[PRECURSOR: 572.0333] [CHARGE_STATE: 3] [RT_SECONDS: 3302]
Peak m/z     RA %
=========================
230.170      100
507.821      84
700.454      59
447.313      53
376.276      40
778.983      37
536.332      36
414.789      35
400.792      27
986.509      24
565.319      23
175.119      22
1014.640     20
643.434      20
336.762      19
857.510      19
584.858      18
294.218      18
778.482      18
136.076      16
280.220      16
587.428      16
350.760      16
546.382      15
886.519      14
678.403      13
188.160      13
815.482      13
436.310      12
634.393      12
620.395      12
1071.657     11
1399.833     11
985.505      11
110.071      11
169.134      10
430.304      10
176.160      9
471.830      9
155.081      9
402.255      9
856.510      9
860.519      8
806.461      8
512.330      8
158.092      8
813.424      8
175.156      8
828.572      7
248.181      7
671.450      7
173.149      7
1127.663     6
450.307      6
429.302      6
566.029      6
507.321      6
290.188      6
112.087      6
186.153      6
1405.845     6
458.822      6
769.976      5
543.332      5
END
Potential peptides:
* (tmt)-K(tmt)LQAN(deam)GPVAK(tmt) 99%
Monoisotopic mass: 1713.0757 Da | Precursor error: +1.4 ppm | Taxon: Homo sapiens | Precursor neutral mass: 1713.078 Da | Order taken from the database: none
Identified fragments: 155.081 (int(GP)), 230.170 (cleaved tag), 294.218 (b1(2+)), 350.760 (b2(2+)), 376.276 (y1), 414.789 (b3(2+)), 429.302 (y2-H2O), 447.313 (y2), 450.307 (b4(2+)), 507.821 (b5(2+)), 536.332 (b6(2+)), 546.382 (y3), 566.029 (precursor-H2O(3+)), 584.858 (b7(2+)), 587.428 (b1), 634.393 (b8(2+)), 643.434 (y4), 700.454 (y5), 815.482 (y6), 828.572 (b3), 886.519 (y7), 1014.640 (b5), 1071.657 (b6), 1127.663 (y9)

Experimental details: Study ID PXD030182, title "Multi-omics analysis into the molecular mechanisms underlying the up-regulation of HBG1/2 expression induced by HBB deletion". Biological source: Homo sapiens. Experimental condition: strain: HUDEP2; material: cells; mixed conditions: wild type and HBB knockout. Digest: trypsin. MS instrument: LTQ Orbitrap | fragmentation: HCD.